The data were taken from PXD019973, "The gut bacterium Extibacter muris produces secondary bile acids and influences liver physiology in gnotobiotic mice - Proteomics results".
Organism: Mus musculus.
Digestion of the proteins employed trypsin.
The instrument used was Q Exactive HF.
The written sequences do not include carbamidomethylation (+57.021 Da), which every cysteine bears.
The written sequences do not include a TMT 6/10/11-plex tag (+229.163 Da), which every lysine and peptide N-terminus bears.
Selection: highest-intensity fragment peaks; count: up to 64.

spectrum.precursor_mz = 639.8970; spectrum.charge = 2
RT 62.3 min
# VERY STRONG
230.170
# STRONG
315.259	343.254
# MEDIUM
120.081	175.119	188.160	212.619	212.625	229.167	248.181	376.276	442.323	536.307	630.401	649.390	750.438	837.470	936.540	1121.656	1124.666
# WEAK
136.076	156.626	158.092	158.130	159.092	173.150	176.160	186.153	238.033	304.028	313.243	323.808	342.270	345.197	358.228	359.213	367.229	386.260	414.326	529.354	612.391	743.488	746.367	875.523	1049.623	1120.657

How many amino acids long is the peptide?
Its length is 7 residues.

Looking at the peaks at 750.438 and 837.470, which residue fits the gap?
The gap equals 87.032 and corresponds to serine (S), which has a residue mass of 87.032.

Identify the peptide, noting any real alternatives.
IVSTLCK
Confidence: 0.99

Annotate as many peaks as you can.
376.276: y1+, 536.307: y2+, 649.390: y3+, 750.438: y4+, 837.470: y5+, 936.540: y6+, 343.254: b1+, 442.323: b2+, 529.354: b3+, 630.401: b4+, 743.488: b5+, 612.391: b4-H2O+, 315.259: a1+, 414.326: a2+, 230.170: whole tag

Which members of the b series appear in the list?
b1, b2, b3, b4 and b5.

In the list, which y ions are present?
y1, y2, y3, y4, y5 and y6.

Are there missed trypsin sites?
No site was missed.